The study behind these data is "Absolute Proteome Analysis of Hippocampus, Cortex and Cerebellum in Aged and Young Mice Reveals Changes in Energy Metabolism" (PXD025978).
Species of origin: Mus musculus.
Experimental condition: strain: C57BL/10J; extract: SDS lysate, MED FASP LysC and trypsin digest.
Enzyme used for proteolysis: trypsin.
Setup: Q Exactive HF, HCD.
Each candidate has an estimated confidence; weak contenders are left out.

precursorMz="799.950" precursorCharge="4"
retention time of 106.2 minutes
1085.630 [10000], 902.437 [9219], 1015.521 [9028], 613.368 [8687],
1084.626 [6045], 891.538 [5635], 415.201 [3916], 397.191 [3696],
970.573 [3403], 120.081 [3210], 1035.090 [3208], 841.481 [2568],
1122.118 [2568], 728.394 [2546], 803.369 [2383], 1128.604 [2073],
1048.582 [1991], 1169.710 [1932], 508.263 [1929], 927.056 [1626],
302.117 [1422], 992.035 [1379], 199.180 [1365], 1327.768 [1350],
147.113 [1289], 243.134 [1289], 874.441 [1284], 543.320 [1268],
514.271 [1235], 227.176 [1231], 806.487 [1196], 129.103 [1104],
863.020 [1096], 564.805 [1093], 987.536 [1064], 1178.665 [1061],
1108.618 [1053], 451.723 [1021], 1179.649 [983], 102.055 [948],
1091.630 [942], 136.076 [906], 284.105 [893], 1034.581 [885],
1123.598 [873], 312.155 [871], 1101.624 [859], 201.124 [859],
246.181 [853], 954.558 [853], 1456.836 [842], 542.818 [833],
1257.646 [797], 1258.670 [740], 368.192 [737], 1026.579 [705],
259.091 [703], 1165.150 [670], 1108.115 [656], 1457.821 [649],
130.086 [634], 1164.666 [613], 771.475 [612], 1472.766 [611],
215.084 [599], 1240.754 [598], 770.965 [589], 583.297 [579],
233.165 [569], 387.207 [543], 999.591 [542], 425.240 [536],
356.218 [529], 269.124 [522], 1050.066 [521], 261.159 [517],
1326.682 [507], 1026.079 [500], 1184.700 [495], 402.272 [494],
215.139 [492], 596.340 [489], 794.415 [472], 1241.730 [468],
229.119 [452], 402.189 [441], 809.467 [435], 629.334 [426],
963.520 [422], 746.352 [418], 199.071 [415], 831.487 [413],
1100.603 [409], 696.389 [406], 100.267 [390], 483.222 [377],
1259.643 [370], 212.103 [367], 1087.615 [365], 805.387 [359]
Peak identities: 147.11 -> y1 +K, 246.18 -> y2 +V, 402.27 -> y4 +GV, 613.37 -> y6 +PN, 728.39 -> y7 +D, 841.48 -> y8 +I, 954.56 -> y9 +I, 1101.62 -> y10 +F, 770.97 -> y14²⁺, 806.49 -> y15²⁺ +A, 863.02 -> y16²⁺ +I, 891.54 -> y17²⁺ +G, 927.06 -> y18²⁺ +A, 970.57 -> y19²⁺ +S, 1035.09 -> y20²⁺ +E, 1091.63 -> y21²⁺ +L, 312.16 -> b3 +[-17.0265]-QIS, 746.35 -> b6 +RDY, 803.37 -> b7 +G, 402.19 -> b7²⁺, 902.44 -> b8 +V, 451.72 -> b8²⁺, 1015.52 -> b9 +L, 508.26 -> b9²⁺, 1128.60 -> b10 +L, 564.81 -> b10²⁺, 1257.65 -> b11 +E, 629.33 -> b11²⁺, 963.52 -> b18²⁺, 992.04 -> b19²⁺ +G, 1048.58 -> b20²⁺ +L, 1122.12 -> b21²⁺ +F, 1178.67 -> b22²⁺ +I, 129.10 -> y1-H2O, 130.09 -> y1-NH3, 596.34 -> y6-NH3, 1026.08 -> y20-H2O²⁺, 1026.58 -> y20-NH3²⁺, 1326.68 -> b12-H2O, 874.44 -> a8, 199.18 -> int. LL-CO, 201.12 -> int. IS, 212.10 -> int. PN, 215.14 -> int. LE-CO, 227.18 -> int. LL, 229.12 -> int. ID, 233.17 -> int. LF-CO, 243.13 -> int. LE, 261.16 -> int. LF, 269.12 -> int. PNG, 356.22 -> int. LLE, 368.19 -> int. PNGV, 102.06 -> immonium E, 120.08 -> immonium F, 136.08 -> immonium Y
Candidate sequences: {"[-17.0265]-QISRDYGVLLESAGIALRGLFIIDPNGVVK": "99%"}
Calculated monoisotopic mass: 3195.7656 Da
Cleavages seen: 22 of 29
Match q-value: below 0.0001
Species: Mus musculus
Order not fixed by the main ion series: Q1-S3, R4-Y6, L17-R18, P25-N26, G27-V28